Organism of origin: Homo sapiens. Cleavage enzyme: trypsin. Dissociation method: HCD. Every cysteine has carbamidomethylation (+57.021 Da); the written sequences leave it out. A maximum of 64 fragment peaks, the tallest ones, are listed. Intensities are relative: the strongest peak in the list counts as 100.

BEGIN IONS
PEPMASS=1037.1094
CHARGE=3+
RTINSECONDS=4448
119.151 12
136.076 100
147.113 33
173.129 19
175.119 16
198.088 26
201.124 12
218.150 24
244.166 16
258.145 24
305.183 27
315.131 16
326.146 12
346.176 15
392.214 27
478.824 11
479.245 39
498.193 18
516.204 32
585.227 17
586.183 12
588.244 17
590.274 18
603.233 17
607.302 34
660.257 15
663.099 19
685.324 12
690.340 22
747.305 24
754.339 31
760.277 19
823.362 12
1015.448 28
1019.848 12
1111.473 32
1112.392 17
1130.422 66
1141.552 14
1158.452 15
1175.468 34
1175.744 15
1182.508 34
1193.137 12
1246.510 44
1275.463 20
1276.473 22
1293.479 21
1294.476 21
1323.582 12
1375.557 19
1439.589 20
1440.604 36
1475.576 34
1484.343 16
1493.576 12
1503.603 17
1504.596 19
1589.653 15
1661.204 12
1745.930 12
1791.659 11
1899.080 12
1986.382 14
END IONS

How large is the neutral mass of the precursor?
Subtract 1.00728 from the m/z and multiply the result by 3: 3108.306 Da.

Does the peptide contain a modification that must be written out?
Yes, the peptide is modified: oxidation on M25.

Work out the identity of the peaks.
136.076 -> immonium Y, 1130.422 -> b13, 1246.510 -> y11, 479.245 -> y5, 1175.468 -> y10, 1475.576 -> b16-H2O, 607.302 -> y6, 147.113 -> y1, 516.204 -> b7, 754.339 -> y7, 1015.448 -> y9, 305.183 -> y3, 392.214 -> y4, 198.088 -> b3-H2O, 258.145 -> int(SLG), 218.150 -> y2, 1276.473 -> b14-H2O iso1, 690.340 -> y7-CH4SO, 1294.476 -> b14 iso1, 1293.479 -> b14, 1275.463 -> b14-H2O, 1504.596 -> y14 iso1, 1375.557 -> y12, 498.193 -> b7-H2O, 590.274 -> y6-NH3, 588.244 -> y10 2+, 603.233 -> b8, 585.227 -> b8-H2O, 1112.392 -> b13-H2O, 1503.603 -> y14, 660.257 -> b9, 1158.452 -> y10-NH3, 1493.576 -> b16, 326.146 -> b5-H2O, 201.124 -> y2-NH3

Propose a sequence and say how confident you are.
GTGAGGDSGPEEDYLSLGAEACNFM[Oxidation]QSSSAK, probability 99%

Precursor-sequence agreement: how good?
m/z calculated: 1037.1048. Resulting error: +4.5 ppm.

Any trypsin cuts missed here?
Zero missed sites.